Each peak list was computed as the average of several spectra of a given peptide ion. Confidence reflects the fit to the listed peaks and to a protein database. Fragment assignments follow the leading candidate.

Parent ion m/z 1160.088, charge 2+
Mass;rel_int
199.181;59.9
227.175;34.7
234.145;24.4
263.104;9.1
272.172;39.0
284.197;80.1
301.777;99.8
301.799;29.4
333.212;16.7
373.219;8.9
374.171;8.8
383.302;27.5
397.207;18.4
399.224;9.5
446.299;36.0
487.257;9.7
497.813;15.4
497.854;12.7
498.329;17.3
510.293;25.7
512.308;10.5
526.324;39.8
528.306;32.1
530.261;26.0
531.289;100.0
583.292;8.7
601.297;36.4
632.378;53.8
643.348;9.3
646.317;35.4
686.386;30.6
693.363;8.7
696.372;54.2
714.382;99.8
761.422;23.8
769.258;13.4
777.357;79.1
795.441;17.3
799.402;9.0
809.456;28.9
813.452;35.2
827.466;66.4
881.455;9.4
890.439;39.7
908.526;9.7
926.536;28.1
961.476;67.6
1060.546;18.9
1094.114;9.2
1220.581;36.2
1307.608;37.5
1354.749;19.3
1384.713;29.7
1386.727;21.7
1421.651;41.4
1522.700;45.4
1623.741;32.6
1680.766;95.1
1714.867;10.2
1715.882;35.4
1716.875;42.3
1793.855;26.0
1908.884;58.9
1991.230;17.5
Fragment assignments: 199.181: a2; 227.175: b2; 272.172: y2; 284.197: b3; 373.219: y3; 374.171: int(GTTN); 498.329: a5; 526.324: b5; 531.289: y5; 646.317: y6; 777.357: y7; 890.439: y8; 961.476: y9; 1060.546: y10; 1220.581: y11; 1307.608: y12; 1421.651: y13; 1522.700: y14; 1623.741: y15; 1680.766: y16; 1793.855: y17; 1908.884: y18
ID: IIGI[Methyl]DLGTTNSC[Carbamidomethyl]VAIMDGTTPR (99%)
Modifications: methylation on I4 and carbamidomethylation on C12; Elemental formula: C97H167N27O34S2; Backbone bonds with an ion: 18 of 21

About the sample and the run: The specimen is from Escherichia coli. The data were collected using HCD fragmentation.